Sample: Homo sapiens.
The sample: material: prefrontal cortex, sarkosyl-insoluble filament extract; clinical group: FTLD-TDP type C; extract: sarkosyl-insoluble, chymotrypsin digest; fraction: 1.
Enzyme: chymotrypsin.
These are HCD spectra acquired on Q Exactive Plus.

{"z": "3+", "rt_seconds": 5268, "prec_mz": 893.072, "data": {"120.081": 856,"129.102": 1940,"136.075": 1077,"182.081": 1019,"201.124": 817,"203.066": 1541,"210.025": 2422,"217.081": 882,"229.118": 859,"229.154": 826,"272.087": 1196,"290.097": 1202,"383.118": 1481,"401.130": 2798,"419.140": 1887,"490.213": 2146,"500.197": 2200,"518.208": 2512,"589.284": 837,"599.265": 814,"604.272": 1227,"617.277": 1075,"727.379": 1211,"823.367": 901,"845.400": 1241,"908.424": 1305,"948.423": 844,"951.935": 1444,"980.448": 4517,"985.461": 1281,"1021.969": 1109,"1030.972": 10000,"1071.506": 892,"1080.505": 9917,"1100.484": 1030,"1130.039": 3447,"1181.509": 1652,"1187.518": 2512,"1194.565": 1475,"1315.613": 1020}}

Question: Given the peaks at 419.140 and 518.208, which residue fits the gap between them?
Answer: Difference 99.068, in line with valine (V) (residue mass 99.068).

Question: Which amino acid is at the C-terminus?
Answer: Phenylalanine, i.e. F.

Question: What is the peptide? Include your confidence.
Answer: SN[Deamidated]SEVVTGSGLDSQKSDEEYRELF
ID confidence: 0.95
Alternatives: -

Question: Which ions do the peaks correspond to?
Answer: 727.38 [y5], 985.46 [y7], 1100.48 [y8], 1187.52 [y9], 1315.61 [y10], 823.37 [y13^2], 908.42 [y15^2], 951.94 [y16^2], 980.45 [y17^2], 1030.97 [y18^2], 1080.51 [y19^2], 1130.04 [y20^2], 1194.57 [y21^2], 203.07 [b2], 290.10 [b3], 419.14 [b4], 518.21 [b5], 617.28 [b6], 1021.97 [y18-18^2], 1071.51 [y19-18^2], 272.09 [b3-18], 401.13 [b4-18], 500.20 [b5-18], 599.27 [b6-18], 490.21 [a5], 589.28 [a6], 201.12 [int VT], 217.08 [int SE], 229.12 [int EV], 120.08 [imm. F], 136.08 [imm. Y]